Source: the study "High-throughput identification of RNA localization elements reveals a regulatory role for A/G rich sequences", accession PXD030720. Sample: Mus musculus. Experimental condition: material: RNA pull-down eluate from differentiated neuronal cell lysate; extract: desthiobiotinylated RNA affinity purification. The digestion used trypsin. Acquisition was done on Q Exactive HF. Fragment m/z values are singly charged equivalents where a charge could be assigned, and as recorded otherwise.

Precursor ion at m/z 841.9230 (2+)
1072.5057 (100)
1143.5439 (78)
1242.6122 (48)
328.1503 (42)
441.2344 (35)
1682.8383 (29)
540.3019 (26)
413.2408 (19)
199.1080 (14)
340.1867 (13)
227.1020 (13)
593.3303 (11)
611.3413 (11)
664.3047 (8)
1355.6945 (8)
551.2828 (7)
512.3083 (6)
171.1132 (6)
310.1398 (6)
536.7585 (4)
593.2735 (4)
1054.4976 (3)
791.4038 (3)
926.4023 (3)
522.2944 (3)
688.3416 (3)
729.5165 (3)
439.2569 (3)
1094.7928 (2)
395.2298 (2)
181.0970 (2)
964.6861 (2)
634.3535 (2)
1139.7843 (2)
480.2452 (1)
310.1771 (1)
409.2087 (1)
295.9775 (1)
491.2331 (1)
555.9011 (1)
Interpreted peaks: 171.11 (a2), 181.10 (b2-H2O), 199.11 (b2), 227.10 (internal PE), 310.14 (b3-H2O), 328.15 (b3), 340.19 (internal PEI), 409.21 (y3), 413.24 (a4), 439.26 (internal PEIV), 441.23 (b4), 480.25 (y4), 512.31 (a5), 522.29 (b5-H2O), 536.76 (y10 2+), 540.30 (b5), 551.28 (y5), 593.33 (b6-H2O), 611.34 (b6), 688.34 (y6), 791.40 (y15 2+), 1054.50 (y10-H2O), 1072.51 (y10), 1143.54 (y11), 1242.61 (y12), 1355.69 (y13), 1682.84 (precursor)
Matches:
1) TPEIVAPESAHAAFDK: 0.99
Mods: none | Elemental formula: C75H115N19O25 | Matched intensity: 94% | Backbone bonds with an ion: 10 of 15 | Protein match: Sphingosine-1-phosphate lyase 1 (Sgpl1, Q8R0X7) | Position in protein: 232-247 | Species: Mus musculus | Residues whose order the peaks leave open: P7-A10, F14-K16